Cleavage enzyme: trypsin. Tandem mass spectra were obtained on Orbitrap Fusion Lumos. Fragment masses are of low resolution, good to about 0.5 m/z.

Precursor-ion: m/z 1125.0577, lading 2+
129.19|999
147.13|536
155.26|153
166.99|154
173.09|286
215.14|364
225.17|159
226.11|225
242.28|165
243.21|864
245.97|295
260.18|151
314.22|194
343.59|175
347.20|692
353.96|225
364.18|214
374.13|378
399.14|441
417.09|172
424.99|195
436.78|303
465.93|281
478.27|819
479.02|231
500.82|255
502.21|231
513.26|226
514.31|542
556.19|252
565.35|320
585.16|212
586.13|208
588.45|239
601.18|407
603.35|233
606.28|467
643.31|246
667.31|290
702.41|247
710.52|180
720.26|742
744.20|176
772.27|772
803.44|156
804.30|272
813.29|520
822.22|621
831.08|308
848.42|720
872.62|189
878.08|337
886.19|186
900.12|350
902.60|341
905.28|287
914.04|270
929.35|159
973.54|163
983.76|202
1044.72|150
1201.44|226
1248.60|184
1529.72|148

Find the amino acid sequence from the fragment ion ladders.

The precursor m/z of 1125.0577 at charge 2+ translates to a neutral mass of 2248.101 Da.

Beginning at water plus a proton (19.018), read the y ions from the C-terminus:
y1 147.13: +128.11 = K/Q
y2 245.97: +98.84 = V
y3 347.20: +101.23 = T
y4 478.27: +131.07 = M
y5 606.28: +128.01 = K/Q
y6 720.26: +113.98 = N
y7 848.42: +128.16 = K/Q
y ion 1248.60: +400.18 = an unassigned stretch
From the last y ion to the intact peptide (MH+): 1000.51 = an unassigned stretch

b series, N-terminal end first, starting from the mass of a proton (1.007):
b2 243.21: +242.20 = a gap that could be E + L/I, or K/Q + N
b3 399.14: +155.93 = R
b4 514.31: +115.17 = D
b5 643.31: +129.00 = E
b6 772.27: +128.96 = E
b7 900.12: +127.85 = K/Q
b ion 1201.44: +301.32 = a gap that could be D + W
b ion 1529.72: +328.28 = an unassigned stretch

From b 900.12, y 1248.60 and the neutral mass: 101.40 = T
From b 1201.44, y 1248.60 and the neutral mass: 199.92 = a gap that could be A + E, or L/I + S, or T + V
From b 1201.44, y 848.42 and the neutral mass: 200.26 = a gap that could be A + E, or L/I + S, or T + V

The steps fix <gap 242.20>RDEE(K/Q)T<gap 199.92><gap 200.26>(K/Q)N(K/Q)MTV(K/Q), where a mass stands for residues that they leave open.

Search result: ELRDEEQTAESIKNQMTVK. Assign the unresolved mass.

The gap of 242.20 is EL, calculated 242.127.
The gap of 199.92 is AE, calculated 200.080.
The gap of 200.26 is SI, calculated 200.116.
Peptide mass: 2248.101 Da (calculated).

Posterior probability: 0.99
Peak identities: 147.13 y1+, 245.97 y2+, 347.20 y3+, 478.27 y4+, 606.28 y5+, 720.26 y6+, 848.42 y7+, 1248.60 y11+, 243.21 b2+, 399.14 b3+, 514.31 b4+, 643.31 b5+, 772.27 b6+, 900.12 b7+, 1201.44 b10+, 601.18 b10++, 1529.72 b13+, 129.19 y1-H2O+, 702.41 y6-H2O+, 225.17 b2-H2O+, 215.14 a2+, 744.20 a6+, 973.54 a8+